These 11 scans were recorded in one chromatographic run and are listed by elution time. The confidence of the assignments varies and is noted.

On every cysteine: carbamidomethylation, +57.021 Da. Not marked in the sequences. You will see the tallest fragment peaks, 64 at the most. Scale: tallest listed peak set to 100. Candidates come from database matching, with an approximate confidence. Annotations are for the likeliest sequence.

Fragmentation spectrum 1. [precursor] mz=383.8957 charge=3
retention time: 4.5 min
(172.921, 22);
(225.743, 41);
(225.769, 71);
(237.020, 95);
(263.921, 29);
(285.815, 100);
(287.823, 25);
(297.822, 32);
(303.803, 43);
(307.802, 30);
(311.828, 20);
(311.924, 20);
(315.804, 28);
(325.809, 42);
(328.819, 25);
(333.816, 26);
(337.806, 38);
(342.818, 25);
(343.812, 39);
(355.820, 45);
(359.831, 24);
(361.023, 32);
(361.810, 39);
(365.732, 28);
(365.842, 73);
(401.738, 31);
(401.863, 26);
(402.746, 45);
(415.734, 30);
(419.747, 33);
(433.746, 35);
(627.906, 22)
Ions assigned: none made
Potential peptides: unassigned
Observed mass: 1148.665 Da

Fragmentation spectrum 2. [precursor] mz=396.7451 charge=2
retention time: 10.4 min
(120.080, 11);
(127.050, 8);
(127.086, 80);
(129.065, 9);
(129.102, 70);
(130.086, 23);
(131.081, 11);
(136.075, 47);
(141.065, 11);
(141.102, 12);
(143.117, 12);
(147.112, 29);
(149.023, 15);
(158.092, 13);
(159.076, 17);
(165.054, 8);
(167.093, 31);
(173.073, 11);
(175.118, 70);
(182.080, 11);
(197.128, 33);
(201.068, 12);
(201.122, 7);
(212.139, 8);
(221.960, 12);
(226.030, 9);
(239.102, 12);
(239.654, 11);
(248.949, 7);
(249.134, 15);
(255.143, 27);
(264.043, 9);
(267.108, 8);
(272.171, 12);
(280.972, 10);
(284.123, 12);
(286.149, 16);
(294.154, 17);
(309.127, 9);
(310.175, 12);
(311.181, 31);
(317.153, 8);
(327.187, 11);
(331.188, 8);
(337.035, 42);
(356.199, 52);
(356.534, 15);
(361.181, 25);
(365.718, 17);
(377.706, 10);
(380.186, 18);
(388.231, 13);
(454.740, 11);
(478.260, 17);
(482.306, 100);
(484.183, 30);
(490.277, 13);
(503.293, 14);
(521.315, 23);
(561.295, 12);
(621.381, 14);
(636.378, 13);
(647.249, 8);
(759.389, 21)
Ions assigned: none made
Potential peptides: unassigned
Observed mass: 791.476 Da

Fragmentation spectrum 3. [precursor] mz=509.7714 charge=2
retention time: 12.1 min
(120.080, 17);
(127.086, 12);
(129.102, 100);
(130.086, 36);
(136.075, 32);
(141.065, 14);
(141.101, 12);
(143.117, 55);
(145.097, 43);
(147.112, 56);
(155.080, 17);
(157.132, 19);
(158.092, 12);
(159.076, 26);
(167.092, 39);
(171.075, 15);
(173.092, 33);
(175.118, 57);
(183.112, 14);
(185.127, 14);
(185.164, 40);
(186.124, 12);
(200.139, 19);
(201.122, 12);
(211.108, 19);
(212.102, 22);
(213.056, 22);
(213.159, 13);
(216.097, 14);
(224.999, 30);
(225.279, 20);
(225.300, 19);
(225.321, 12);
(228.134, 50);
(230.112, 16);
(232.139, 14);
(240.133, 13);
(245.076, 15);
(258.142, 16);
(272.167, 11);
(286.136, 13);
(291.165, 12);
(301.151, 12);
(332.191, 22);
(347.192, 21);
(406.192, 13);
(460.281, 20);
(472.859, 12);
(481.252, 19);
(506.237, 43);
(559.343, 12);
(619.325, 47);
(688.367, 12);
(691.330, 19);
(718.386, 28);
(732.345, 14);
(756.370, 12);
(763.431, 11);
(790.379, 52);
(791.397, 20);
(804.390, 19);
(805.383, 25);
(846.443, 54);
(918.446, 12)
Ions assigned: none made
Potential peptides: no reliable match
Observed mass: 1017.528 Da

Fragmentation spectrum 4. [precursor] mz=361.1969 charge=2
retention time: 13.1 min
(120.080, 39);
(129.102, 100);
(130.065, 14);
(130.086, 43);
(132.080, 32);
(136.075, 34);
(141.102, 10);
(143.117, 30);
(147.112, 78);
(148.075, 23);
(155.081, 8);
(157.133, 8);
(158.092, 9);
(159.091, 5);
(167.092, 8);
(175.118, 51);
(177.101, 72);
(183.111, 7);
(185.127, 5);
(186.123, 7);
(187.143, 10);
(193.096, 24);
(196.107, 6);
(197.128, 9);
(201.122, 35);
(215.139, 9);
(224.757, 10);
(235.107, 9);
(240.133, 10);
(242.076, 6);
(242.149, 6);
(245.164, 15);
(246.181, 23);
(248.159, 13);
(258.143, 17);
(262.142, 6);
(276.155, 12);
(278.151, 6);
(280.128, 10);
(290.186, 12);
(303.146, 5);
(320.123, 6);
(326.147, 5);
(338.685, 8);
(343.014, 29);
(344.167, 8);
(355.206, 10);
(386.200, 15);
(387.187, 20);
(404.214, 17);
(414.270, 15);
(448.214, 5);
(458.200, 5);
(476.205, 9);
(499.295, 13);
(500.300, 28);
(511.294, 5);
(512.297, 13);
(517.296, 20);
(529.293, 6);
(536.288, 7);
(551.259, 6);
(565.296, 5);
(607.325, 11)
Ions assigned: none made
Potential peptides: unidentified
Observed mass: 720.379 Da

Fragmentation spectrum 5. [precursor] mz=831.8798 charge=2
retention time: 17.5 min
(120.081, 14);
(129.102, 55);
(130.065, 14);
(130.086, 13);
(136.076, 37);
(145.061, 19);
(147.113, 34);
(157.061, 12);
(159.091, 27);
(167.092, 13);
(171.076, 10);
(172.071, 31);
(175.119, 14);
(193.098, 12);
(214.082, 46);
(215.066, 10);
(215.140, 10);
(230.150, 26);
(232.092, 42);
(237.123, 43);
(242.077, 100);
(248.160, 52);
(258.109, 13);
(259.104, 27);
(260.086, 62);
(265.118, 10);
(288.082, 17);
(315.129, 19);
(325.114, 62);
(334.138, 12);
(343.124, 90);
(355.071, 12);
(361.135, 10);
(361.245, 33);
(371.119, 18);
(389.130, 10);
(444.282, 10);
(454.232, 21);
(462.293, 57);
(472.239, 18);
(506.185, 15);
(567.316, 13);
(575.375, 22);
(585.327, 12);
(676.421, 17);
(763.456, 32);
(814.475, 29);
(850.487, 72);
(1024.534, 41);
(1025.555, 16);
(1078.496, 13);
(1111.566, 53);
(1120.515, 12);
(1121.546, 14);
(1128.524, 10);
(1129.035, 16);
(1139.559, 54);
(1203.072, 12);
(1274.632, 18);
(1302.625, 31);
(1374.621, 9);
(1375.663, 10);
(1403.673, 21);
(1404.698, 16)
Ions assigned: none made
Potential peptides: unidentified
Observed mass: 1661.745 Da

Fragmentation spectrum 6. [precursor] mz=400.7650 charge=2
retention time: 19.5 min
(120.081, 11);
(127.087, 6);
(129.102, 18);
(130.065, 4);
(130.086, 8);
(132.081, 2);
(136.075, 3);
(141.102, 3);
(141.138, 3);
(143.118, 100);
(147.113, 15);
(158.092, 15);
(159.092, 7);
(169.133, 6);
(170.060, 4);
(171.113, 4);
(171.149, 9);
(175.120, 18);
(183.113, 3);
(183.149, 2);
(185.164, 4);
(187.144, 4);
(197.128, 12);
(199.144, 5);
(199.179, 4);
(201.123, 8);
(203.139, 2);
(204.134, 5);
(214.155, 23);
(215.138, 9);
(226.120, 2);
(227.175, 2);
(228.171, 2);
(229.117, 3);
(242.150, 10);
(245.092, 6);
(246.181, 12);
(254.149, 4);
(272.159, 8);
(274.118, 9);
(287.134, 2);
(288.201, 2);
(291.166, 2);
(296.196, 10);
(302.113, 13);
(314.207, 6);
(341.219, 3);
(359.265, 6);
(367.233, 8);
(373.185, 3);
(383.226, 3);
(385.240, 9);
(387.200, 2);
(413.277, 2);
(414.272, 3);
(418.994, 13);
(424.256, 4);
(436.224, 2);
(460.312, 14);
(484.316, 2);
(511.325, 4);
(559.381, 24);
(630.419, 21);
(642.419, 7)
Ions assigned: {"147.113": "y1 +K", "359.265": "y3 +VL", "460.312": "y4 +T", "559.381": "y5 +V", "242.150": "b2 +LQ", "341.219": "b3 +V", "129.102": "y1-H2O", "130.086": "y1-NH3", "424.256": "b4-H2O", "214.155": "a2"}
Potential peptides:
1) LQVTVLK - 30%
2) NLLTLVK - 10%
Observed mass: 799.515 Da

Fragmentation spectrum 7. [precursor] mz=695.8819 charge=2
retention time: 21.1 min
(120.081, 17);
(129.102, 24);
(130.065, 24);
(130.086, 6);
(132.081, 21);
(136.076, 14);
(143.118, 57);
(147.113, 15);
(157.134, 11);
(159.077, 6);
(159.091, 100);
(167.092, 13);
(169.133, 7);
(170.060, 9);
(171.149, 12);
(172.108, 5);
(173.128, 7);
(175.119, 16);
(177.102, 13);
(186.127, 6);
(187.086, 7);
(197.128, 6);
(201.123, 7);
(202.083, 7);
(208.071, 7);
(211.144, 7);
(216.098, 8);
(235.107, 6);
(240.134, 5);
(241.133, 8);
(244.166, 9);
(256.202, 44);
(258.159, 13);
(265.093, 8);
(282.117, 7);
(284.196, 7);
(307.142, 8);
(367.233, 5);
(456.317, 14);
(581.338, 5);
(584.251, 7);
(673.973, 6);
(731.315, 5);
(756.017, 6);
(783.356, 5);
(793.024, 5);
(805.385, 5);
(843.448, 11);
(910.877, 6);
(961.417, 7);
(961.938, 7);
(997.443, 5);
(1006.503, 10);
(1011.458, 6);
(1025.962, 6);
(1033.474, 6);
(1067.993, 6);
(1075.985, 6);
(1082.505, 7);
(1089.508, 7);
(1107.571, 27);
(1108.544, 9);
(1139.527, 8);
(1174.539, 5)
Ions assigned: none made
Potential peptides: no peptide assigned
Observed mass: 1389.749 Da

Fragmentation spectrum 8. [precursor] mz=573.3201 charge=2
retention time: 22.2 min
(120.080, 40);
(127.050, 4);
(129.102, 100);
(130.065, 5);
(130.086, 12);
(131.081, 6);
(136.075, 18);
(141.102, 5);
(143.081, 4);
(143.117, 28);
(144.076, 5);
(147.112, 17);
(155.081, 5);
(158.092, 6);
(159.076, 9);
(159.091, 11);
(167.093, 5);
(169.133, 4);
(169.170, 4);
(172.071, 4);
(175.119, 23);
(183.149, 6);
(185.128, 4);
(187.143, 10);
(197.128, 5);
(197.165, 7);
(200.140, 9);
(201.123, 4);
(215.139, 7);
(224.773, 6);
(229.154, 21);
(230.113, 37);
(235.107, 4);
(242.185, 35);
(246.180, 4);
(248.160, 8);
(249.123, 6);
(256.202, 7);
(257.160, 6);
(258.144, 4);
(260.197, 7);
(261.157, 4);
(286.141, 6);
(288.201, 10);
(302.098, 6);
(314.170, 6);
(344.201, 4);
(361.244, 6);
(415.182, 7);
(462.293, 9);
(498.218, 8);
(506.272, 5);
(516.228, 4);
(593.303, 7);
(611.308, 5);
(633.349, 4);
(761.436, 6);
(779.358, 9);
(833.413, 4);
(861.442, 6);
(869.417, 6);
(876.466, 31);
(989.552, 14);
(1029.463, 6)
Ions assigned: none made
Potential peptides: none found
Observed mass: 1144.626 Da

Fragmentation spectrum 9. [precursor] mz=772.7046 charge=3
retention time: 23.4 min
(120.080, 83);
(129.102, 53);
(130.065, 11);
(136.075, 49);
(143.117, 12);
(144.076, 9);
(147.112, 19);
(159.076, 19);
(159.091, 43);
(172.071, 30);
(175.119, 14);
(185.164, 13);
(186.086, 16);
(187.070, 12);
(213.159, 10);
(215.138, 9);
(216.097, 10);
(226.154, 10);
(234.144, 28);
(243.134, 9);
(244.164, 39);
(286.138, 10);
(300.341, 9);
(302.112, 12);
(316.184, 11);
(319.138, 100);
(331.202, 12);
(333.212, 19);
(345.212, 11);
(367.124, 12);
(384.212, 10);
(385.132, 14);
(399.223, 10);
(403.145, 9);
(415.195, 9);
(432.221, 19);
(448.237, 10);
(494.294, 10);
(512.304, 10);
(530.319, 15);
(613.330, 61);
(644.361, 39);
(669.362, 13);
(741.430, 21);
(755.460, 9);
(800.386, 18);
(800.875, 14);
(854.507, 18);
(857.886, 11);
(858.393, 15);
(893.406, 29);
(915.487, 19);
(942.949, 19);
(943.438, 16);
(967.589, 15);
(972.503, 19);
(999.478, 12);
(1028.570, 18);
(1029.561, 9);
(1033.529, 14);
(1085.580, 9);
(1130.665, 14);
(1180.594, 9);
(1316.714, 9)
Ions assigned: none made
Potential peptides: not identified
Observed mass: 2315.092 Da

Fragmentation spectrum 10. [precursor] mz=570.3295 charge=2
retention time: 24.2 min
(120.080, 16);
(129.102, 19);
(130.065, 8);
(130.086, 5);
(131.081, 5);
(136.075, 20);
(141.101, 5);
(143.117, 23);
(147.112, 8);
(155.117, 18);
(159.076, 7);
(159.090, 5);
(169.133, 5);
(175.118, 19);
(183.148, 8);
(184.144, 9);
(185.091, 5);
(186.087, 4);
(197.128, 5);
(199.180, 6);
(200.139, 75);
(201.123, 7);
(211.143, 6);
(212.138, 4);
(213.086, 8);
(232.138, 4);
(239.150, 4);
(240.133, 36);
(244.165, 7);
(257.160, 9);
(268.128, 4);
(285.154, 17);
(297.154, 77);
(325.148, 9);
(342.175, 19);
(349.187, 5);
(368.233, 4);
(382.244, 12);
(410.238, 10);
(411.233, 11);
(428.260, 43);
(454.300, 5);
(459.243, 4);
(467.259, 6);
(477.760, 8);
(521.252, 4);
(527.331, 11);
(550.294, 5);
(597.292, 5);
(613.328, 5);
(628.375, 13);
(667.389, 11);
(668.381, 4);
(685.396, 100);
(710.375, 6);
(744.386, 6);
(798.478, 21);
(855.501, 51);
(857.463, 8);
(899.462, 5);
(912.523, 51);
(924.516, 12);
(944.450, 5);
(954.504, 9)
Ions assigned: none made
Potential peptides: no confident match
Observed mass: 1138.644 Da

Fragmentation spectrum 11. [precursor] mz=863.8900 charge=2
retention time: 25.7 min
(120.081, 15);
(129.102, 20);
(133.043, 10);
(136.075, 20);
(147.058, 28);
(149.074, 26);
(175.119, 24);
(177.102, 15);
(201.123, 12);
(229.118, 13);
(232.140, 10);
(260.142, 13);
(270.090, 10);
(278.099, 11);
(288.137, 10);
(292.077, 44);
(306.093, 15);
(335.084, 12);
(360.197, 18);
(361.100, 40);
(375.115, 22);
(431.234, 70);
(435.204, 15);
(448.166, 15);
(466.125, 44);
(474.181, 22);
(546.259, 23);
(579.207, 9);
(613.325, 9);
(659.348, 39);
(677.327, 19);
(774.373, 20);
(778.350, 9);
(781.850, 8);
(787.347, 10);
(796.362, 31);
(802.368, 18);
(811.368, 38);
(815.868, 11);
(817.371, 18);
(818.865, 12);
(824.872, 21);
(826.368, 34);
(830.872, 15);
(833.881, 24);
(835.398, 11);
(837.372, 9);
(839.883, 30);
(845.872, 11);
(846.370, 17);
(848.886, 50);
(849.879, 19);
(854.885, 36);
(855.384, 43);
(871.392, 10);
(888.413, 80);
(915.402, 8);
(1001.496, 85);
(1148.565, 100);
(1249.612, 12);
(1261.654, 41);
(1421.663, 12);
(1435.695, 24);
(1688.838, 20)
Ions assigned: none made
Potential peptides: unidentified
Observed mass: 1725.765 Da

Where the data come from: The sample is from Arabidopsis thaliana. Recorded for this sample: material: anthers; time: flower stage 12-15; extract: immunoprecipitate. Proteolysis was carried out with trypsin. Acquisition: HCD on LTQ.